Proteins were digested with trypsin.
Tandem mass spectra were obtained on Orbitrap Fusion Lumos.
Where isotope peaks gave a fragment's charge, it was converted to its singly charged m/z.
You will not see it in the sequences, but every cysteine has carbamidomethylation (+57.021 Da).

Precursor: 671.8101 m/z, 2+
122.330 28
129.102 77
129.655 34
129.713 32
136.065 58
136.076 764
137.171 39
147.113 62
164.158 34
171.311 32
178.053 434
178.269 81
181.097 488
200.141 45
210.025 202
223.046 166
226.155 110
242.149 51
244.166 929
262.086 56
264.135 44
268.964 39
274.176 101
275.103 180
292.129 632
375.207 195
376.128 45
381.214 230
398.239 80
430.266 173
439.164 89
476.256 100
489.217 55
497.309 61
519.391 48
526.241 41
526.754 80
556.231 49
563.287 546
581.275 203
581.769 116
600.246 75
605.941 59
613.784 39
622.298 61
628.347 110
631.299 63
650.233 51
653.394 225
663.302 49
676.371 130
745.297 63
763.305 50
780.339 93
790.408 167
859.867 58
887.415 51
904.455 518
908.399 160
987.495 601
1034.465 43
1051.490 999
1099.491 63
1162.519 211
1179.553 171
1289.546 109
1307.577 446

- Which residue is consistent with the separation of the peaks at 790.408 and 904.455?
  Subtraction gives 114.047, which matches the residue mass of asparagine (N) (114.043).

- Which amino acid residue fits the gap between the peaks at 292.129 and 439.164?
  Here the gap is 147.035, a match for methionine (M) with oxidation with its residue mass of 147.035.

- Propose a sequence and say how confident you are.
  * YQM[Oxidation]NNISTMPK: 99%

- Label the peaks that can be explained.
  1051.490 -> y9, 244.166 -> y2, 136.076 -> imm Y, 292.129 -> b2, 987.495 -> y9-64, 563.287 -> y5, 904.455 -> y8, 1162.519 -> y10-17, 581.275 -> y10-18^2, 375.207 -> y3, 275.103 -> b2-17, 1179.553 -> y10, 790.408 -> y7, 676.371 -> y6, 581.769 -> y10-17^2, 226.155 -> y2-18, 476.256 -> y4, 780.339 -> b6, 439.164 -> b3, 129.102 -> y1-18, 147.113 -> y1, 262.086 -> M[Oxidation]N internal, 763.305 -> b6-17, 663.302 -> p-17^2, 376.128 -> M[Oxidation]NN internal, 264.135 -> a2, 1034.465 -> y9-17

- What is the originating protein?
  Tight junction protein 1 (Tjp1, P39447), residues 1599 to 1609.

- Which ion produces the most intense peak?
  What appears at m/z 1051.490 is y9, namely the last 9 residues (MNNISTMPK), charge 1+.

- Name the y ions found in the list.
  y1, y2, y3, y4, y5, y6, y7, y8, y9 and y10.